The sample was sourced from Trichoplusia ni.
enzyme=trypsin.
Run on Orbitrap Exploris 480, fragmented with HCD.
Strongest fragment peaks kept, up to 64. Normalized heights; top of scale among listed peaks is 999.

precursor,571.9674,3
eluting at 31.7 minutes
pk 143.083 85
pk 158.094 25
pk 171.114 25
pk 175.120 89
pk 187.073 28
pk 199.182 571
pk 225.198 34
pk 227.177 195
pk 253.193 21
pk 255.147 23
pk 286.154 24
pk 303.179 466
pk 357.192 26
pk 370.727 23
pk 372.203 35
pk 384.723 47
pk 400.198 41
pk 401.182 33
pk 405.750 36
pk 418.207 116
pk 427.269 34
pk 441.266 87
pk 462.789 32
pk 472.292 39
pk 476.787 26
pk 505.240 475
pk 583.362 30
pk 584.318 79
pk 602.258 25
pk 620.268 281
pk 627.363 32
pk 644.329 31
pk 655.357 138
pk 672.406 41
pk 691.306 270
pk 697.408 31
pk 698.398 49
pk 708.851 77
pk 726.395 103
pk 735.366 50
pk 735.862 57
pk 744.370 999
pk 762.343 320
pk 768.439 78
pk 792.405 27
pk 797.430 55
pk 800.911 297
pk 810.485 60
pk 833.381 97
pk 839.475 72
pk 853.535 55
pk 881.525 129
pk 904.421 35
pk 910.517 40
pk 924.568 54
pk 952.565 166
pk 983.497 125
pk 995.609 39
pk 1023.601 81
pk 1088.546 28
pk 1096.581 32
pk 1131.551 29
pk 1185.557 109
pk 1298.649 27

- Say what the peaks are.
  y1 +R 175.120, y3 +GA 303.179, y4 +N[+0.9840] 418.207, y5 +S 505.240, y6 +D 620.268, y7 +A 691.306, y8 +A 762.343, y9 +A 833.381, y10 +A 904.421, y12 +LN 1131.551, y13^2+ +R 644.329, y14^2+ +E 708.851, y15^2+ +A 744.370, y16^2+ +L 800.911, b2 +LL 227.177, b5 +AER 583.362, b7 +LN 810.485, b7^2+ 405.750, b8 +A 881.525, b8^2+ 441.266, b9 +A 952.565, b9^2+ 476.787, b10 +A 1023.601, y1-NH3 158.094, y3-NH3 286.154, y4-H2O 400.198, y4-NH3 401.182, y6-H2O 602.258, y15-H2O^2+ 735.366, y15-NH3^2+ 735.862, y16-NH3^2+ 792.405, a2 199.182, a8 853.535, a9 924.568, a10 995.609, internal-AA 143.083, internal-AD 187.073, internal-AER 357.192

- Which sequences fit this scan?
  LLAERLNAAAADSN[+0.9840]GAR 99%

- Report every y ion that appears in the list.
  y1, y3, y4, y5, y6, y7, y8, y9, y10, y12, y13, y14, y15 and y16.